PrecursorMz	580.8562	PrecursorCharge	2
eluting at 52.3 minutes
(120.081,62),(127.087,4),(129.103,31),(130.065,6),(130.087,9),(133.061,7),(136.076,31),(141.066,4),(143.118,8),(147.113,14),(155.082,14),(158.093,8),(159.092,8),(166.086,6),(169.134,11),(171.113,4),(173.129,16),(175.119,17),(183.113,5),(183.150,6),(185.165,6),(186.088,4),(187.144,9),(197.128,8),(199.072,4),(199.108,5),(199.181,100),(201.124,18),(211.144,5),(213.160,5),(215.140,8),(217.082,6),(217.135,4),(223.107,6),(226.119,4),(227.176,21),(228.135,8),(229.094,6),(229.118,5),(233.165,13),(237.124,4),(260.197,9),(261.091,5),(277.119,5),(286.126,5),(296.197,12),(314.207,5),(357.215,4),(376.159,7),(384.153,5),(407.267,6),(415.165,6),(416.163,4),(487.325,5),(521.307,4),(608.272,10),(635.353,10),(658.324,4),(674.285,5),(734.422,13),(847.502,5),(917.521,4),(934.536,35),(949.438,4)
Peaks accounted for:
147.113	y(1)
260.197	y(2)
407.267	y(3)
521.307	y(4)
635.353	y(5)
734.422	y(6)
847.502	y(7)
934.536	y(8)
227.176	b(2)
314.207	b(3)
129.103	y(1)-H2O
130.087	y(1)-NH3
296.197	b(3)-H2O
199.181	a(2)
173.129	internal-IS-CO
183.113	internal-IS-H2O
185.165	internal-LV-CO
201.124	internal-IS
213.160	internal-LV
229.094	internal-NN
376.159	internal-NNF
120.081	imm. F
Peptide call: LISLVNNFLK (prob. 99%)
Calculated monoisotopic mass: 1159.6965 Da | Precursor mass error: +1.2 ppm | Explained intensity: 58% | Cleavages seen: 8 of 9 | Protein match: ATP-binding cassette sub-family D member 3 (Abcd3, P55096) | Protein positions: 135-144 | Species: Mus musculus | Neutral mass: 1159.698 Da | Specificity: one end was not made by the enzyme | Residues the ladder does not order: none

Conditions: Organism: Mus musculus. Recorded for this sample: material: kidney mitochondrial membranes; genotype: wild type; health: healthy; time: age 4-5 weeks. For digestion, trypsin was used. The peptide ions were fragmented by HCD; the mass spectrometer was Q Exactive HF.